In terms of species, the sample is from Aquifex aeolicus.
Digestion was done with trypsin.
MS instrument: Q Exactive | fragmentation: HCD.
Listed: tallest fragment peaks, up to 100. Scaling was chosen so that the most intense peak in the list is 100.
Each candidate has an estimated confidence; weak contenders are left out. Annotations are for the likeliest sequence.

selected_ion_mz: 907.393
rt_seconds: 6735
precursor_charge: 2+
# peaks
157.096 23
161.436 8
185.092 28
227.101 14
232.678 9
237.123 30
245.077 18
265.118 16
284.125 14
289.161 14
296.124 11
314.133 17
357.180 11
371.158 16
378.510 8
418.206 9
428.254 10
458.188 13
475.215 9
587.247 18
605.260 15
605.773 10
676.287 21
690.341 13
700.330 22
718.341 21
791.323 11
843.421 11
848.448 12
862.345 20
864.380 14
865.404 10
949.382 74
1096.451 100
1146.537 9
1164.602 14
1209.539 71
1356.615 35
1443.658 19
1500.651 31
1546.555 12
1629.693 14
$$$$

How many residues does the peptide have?
Number of residues: 16.

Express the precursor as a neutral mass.
That works out to 1812.771 Da: (m/z − 1.00728) × 2.

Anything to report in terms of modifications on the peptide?
None.

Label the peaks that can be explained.
289.16 = y2; 418.21 = y3; 676.29 = y5; 791.32 = y6; 862.35 = y7; 949.38 = y8; 1096.45 = y9; 1209.54 = y10; 1356.62 = y11; 1443.66 = y12; 1500.65 = y13; 1629.69 = y14; 185.09 = b2; 314.13 = b3; 371.16 = b4; 458.19 = b5; 605.26 = b6; 718.34 = b7; 865.40 = b8; 296.12 = b3-H2O; 587.25 = b6-H2O; 700.33 = b7-H2O; 157.10 = a2; 690.34 = a7; 227.10 = int(PE); 245.08 = int(DE); 284.13 = int(PEG)

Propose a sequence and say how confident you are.
* SPEGSFLFSADEEENR, probability 99%